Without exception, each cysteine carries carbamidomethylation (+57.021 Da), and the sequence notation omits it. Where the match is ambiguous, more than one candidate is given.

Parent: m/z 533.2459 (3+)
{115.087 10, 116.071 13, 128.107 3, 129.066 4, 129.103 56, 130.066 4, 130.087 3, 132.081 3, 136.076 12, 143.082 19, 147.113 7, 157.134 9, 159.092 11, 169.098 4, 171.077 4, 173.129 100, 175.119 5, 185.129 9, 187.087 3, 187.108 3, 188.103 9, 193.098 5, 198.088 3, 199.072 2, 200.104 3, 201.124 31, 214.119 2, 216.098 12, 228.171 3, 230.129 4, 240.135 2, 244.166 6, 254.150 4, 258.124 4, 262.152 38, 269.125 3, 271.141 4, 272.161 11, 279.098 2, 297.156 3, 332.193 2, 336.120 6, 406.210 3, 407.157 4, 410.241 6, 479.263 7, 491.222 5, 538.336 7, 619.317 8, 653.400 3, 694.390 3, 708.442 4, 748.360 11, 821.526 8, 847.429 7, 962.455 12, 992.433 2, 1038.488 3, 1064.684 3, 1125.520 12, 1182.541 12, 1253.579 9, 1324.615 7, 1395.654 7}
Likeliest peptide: NTAWSNDDSKFGQK (0.90)
Modifications: none; Theoretical neutral mass: 1596.7168 Da; Precursor error: -0.6 ppm; Cleavages seen: 7 of 13; Source protein: PIN2/TERF1-interacting telomerase inhibitor 1 (Pinx1, Q9CZX5); Protein positions: 19-32; Order not shown by the fragments: N1-T2, A3-W4, N6-D8, S9-K10, G12-Q13
Labelled peaks:
mz,ion
147.113,y1
332.193,y3
479.263,y4
240.135,y4^2+
694.390,y6
1038.488,y9
1125.520,y10
216.098,b2
129.103,y1-H2O
130.087,y1-NH3
198.088,b2-H2O
199.072,b2-NH3
269.125,b3-H2O
188.103,a2
159.092,W immonium

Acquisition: Origin (species): Mus musculus. Digested with trypsin. The instrument was Q Exactive HF. The software merged each recognised isotope cluster into one peak at charge 1.